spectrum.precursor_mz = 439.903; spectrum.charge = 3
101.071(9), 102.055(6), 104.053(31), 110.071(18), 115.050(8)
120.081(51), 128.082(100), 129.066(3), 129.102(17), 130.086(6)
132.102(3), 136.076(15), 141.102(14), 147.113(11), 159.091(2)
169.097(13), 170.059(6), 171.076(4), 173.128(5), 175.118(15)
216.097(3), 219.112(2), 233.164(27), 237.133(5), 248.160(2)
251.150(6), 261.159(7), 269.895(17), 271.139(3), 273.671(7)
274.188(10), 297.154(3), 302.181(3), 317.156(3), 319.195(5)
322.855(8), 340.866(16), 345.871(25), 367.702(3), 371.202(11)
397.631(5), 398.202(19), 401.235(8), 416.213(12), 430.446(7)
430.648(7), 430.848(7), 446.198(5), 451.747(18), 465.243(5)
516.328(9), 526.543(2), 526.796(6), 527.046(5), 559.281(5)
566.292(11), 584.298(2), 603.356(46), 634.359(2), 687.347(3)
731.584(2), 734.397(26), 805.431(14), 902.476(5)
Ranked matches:
- QSSLPAMSK(+114.04)VR [near certain, 99%]
Chemical formula: C54H96N18O18S
Monoisotopic mass: 1316.6871 Da
Intensity explained: 32%
Backbone bonds with an ion: 8 of 10
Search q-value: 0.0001
Neutral mass: 1316.687 Da
Stretches of unproven order: Q1-S2, S3-L4
Annotation: 101.071 (a1); 104.053 (imm(M)); 175.118 (y1); 216.097 (b2); 274.188 (y2); 302.181 (y4(2+)); 367.702 (y5(2+)); 398.202 (b4-H2O); 416.213 (b4); 451.747 (y7(2+)); 516.328 (y3); 566.292 (b6-H2O); 584.298 (b6); 603.356 (y4); 734.397 (y5); 805.431 (y6); 902.476 (y7)

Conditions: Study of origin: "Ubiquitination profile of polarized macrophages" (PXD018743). Material from Mus musculus was analysed. Digestion was done with trypsin. Fragmentation was carried out by HCD, with Q Exactive as the instrument.